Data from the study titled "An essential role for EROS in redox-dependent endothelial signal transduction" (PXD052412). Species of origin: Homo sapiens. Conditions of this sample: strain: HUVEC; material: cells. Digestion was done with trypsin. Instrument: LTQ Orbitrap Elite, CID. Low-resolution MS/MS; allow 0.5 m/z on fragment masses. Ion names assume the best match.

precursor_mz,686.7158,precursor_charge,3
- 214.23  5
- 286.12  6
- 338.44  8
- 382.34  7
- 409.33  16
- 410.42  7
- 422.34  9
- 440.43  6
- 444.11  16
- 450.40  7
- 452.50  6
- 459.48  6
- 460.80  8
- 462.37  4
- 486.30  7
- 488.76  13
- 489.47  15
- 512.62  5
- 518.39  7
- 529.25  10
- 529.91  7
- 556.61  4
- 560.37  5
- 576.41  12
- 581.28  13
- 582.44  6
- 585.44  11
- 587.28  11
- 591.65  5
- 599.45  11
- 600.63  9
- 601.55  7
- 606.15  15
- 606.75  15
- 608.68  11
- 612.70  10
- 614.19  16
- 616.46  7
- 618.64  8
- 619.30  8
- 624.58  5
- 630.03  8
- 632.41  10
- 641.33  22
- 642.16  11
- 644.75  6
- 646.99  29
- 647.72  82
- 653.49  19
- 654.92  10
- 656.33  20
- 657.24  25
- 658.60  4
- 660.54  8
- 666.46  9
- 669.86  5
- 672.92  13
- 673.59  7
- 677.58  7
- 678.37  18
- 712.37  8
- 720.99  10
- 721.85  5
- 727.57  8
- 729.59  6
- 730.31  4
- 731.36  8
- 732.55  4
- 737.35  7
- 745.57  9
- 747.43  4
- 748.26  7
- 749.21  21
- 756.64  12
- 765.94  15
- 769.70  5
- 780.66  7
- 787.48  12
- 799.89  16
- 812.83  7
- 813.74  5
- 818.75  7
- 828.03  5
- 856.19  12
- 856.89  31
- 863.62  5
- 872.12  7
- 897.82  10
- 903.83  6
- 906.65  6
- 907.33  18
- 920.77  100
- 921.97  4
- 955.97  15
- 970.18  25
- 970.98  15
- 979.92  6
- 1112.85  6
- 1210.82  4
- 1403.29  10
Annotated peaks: 529.25 [y5] | 747.43 [y7] | 486.30 [b5] | 599.45 [b6] | 727.57 [b7] | 556.61 [b11++] | 1210.82 [b12] | 606.15 [b12++] | 656.33 [b13++] | 920.77 [b18++] | 970.18 [b19++] | 856.19 [y17-H2O++] | 581.28 [b6-H2O] | 720.99 [b14-H2O++] | 756.64 [b15-H2O++] | 647.72 [b13-H2O++ or b13-NH3++] | 582.44 [b6-H2O M+1]
Best hit: VETGVLKPGMVVTFAPVNVT, high
Mass error: +1.2 ppm
Intensity explained: 30%
Backbone bonds with an ion: 9 of 19
Order not shown by the fragments: V1-V5, P8-V11, F14-A15, P16-N18